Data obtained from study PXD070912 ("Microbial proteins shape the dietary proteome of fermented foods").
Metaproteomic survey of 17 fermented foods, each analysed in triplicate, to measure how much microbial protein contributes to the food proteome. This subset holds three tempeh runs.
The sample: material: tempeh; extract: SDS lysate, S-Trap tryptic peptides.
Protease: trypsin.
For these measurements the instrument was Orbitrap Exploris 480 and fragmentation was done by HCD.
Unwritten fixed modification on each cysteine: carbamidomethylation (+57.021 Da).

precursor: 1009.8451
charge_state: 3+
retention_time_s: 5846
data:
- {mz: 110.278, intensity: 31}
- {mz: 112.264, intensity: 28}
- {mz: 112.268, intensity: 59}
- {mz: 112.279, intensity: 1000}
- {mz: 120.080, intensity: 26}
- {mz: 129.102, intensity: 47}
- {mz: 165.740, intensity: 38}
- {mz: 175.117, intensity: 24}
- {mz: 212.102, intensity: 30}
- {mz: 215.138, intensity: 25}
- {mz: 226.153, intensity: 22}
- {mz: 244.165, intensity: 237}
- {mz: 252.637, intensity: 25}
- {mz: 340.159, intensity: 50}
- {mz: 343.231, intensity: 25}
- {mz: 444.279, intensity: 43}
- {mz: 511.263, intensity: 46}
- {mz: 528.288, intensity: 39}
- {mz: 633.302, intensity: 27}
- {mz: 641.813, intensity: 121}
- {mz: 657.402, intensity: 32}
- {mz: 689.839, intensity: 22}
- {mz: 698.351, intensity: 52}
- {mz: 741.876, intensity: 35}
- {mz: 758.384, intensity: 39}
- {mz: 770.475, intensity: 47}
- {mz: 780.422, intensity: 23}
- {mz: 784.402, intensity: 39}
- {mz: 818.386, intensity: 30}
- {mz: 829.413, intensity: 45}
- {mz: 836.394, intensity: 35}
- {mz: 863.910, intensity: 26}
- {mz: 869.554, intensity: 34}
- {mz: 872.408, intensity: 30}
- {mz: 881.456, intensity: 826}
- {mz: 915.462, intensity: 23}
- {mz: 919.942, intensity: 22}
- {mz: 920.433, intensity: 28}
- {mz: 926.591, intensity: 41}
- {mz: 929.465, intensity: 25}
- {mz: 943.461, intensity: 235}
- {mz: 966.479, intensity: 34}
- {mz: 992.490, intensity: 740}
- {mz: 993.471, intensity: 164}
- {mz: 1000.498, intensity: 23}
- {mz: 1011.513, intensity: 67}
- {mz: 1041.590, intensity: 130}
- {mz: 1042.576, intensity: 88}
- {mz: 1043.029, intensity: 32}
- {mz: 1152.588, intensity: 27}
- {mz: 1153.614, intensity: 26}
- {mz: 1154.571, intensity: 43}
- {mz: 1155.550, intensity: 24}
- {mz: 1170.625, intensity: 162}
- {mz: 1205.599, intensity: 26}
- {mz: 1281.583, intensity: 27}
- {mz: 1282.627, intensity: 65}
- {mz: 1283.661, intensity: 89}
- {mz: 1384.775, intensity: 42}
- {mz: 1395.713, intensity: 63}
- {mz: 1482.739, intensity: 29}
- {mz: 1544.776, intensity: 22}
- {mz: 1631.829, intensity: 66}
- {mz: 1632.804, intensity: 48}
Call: FRLPEDANPNQISCTLEN[Deamidated]GVLNVTVPK as its M+1 isotope
Match probability: 90%
Molecular formula: C131H212N36O44S; Calculated monoisotopic mass: 3025.5179 Da; Cleavages seen: 17 of 26; Neutral mass: 3026.513 Da (M+1 peak)
Annotated peaks:
120.080	imm. F
129.102	y1-H2O
226.153	y2-H2O
244.165	y2
340.159	int. PNQ
343.231	y3
444.279	y4
633.302	b11-NH3^2
641.813	b11^2
657.402	y6
689.839	b12-NH3^2
698.351	b12^2
741.876	b13^2
758.384	b6
770.475	y7
829.413	b7
863.910	b15-NH3^2
869.554	y8
872.408	b15^2
915.462	a8
919.942	b16-H2O^2
920.433	b16-NH3^2
943.461	b8
993.471	b17^2
1041.590	y10
1153.614	y11-NH3
1154.571	b10
1170.625	y11
1282.627	b11
1384.775	y13
1395.713	b12
1482.739	b13
1544.776	y14
1631.829	y15